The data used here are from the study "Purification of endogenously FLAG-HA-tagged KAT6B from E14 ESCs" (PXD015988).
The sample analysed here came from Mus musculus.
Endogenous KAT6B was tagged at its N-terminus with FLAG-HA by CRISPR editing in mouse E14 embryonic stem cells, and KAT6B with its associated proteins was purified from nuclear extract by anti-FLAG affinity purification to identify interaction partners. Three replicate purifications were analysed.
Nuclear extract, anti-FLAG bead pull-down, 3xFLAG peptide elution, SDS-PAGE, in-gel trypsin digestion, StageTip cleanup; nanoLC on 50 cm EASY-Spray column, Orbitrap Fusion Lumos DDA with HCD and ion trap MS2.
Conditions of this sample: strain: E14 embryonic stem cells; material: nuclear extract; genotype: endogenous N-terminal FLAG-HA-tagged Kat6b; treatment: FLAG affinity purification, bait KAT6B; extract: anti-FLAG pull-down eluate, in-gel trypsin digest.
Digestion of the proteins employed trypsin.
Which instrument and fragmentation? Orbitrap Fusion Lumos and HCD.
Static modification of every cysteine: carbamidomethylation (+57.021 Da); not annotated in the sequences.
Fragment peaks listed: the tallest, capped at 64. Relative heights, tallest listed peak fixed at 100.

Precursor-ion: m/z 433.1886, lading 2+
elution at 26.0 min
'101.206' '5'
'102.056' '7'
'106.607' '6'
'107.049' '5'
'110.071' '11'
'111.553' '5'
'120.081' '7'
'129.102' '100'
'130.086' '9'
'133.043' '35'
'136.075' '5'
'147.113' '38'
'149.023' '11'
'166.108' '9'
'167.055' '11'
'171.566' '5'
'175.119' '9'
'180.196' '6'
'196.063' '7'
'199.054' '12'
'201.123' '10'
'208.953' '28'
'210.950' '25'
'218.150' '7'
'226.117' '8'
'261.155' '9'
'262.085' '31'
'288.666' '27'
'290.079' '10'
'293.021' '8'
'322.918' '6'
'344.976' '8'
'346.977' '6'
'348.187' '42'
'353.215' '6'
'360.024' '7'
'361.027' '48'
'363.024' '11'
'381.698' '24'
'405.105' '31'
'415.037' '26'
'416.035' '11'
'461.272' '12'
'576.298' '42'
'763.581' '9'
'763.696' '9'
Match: CEDISNK (prob. 99%)
Formula: C33H56N10O15S
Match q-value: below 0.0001
Protein match: SWI/SNF-related matrix-associated actin-dependent regulator of chromatin subfamily A containing DEAD/H box 1 (Smarcad1, Q04692)
Residues: 457-463
Taxon: Mus musculus
Order taken from the database: C1-E2
What each peak is:
- Imm-E, 102.056
- y1-H2O, 129.102
- y1-NH3, 130.086
- a1, 133.043
- y1, 147.113
- y2, 261.155
- a2, 262.085
- b2, 290.079
- y3, 348.187
- b3, 405.105
- y4, 461.272
- y5, 576.298